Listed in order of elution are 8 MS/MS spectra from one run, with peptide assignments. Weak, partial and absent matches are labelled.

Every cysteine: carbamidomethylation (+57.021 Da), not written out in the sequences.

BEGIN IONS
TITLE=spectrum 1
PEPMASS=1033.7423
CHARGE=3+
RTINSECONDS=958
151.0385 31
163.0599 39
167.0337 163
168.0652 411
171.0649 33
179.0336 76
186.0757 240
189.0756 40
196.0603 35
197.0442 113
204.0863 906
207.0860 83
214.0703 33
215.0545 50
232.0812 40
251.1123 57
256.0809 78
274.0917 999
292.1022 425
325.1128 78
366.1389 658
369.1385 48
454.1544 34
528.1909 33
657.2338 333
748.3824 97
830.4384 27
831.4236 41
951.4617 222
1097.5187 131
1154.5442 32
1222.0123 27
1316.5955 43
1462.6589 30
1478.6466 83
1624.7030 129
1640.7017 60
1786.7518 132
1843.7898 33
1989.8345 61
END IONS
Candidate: not identified

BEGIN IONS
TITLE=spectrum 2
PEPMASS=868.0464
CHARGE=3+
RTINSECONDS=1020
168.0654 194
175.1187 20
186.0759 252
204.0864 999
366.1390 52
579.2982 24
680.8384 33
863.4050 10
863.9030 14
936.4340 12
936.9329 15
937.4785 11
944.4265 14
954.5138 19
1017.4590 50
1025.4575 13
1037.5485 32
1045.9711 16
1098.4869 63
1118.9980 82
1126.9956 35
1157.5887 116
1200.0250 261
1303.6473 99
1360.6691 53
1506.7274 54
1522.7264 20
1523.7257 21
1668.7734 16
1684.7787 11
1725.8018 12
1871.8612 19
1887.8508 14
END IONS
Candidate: not identified

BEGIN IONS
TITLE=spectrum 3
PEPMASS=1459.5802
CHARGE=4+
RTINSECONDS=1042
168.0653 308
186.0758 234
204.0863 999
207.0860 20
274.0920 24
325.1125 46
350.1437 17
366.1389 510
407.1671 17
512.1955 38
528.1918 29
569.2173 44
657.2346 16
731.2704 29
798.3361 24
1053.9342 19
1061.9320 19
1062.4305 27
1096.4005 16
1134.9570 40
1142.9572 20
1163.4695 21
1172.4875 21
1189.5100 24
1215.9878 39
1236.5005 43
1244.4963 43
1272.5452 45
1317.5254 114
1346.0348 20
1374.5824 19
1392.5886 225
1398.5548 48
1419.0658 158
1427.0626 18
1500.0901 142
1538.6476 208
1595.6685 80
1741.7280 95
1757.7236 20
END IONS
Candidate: unassigned

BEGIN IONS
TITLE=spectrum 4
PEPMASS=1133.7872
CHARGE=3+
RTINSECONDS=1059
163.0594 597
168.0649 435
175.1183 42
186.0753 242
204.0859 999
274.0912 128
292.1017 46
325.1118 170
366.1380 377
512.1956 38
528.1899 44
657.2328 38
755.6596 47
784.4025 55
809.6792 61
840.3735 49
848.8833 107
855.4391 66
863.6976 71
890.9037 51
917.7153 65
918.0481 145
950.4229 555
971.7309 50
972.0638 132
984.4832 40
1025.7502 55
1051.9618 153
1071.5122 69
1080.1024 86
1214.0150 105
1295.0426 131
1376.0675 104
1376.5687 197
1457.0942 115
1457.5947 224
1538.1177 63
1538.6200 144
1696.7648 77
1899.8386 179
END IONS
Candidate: GYYNQSEGGSHTIQR plus an N-glycan near 1703 Da; its composition is open (highly likely, 90%)
Fragment annotation: y1 (175.1183); y8 (855.4391); y9 (984.4832); y10 (1071.5122); b13-H2O (1376.5687); HexNAc-2H2O oxonium (168.0649); HexNAc-H2O oxonium (186.0753); HexNAc oxonium (204.0859); HexHexNAc oxonium (366.1380); Hex2HexNAc oxonium (528.1899); Y3+++ (755.6596); Y4+++ (809.6792); Y0++ (848.8833); Y5+++ (863.6976); Y1++ (950.4229); Y2++ (1051.9618); Y4++ (1214.0150); Y5++ (1295.0426); Y0 (1696.7648); Y1 (1899.8386)

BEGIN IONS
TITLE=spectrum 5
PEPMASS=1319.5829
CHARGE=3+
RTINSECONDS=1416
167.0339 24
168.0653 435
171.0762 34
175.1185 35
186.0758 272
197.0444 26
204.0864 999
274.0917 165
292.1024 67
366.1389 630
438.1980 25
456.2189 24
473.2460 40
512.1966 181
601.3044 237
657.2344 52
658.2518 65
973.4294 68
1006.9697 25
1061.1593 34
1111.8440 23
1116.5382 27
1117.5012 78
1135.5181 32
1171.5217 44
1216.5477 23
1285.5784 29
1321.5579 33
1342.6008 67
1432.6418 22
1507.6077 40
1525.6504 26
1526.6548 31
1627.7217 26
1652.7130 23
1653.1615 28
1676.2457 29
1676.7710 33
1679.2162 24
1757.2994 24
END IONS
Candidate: unidentified

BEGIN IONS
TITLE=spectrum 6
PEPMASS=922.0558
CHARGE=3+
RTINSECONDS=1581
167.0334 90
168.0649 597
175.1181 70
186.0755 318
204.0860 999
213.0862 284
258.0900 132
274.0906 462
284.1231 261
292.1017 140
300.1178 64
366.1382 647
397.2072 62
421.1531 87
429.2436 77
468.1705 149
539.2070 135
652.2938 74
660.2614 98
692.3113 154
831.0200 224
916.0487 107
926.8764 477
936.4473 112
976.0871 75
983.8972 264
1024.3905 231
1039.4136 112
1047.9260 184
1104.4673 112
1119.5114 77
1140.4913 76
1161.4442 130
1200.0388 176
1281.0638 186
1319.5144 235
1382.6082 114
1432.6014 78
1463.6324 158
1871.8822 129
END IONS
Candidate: unknown

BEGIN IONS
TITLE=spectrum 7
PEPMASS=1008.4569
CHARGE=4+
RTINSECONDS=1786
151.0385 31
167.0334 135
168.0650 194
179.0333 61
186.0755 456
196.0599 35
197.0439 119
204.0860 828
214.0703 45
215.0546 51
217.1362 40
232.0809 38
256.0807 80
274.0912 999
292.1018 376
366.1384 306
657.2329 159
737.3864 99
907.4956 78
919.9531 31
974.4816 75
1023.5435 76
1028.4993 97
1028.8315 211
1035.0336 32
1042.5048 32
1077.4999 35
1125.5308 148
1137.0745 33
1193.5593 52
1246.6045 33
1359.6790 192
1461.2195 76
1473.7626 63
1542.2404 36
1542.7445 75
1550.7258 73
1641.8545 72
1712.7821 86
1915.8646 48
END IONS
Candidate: unassigned

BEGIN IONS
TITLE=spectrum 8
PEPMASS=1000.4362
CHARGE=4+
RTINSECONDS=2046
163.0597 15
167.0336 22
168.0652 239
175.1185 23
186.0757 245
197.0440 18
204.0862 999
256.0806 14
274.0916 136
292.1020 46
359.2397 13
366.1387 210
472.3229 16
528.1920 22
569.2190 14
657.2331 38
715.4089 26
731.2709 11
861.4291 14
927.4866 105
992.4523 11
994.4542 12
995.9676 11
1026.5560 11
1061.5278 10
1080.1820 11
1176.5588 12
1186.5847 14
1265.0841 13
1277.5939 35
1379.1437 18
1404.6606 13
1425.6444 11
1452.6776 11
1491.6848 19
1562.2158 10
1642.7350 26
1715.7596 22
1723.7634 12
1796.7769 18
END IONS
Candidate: unknown

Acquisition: enzyme=trypsin. Ions fragmented via HCD.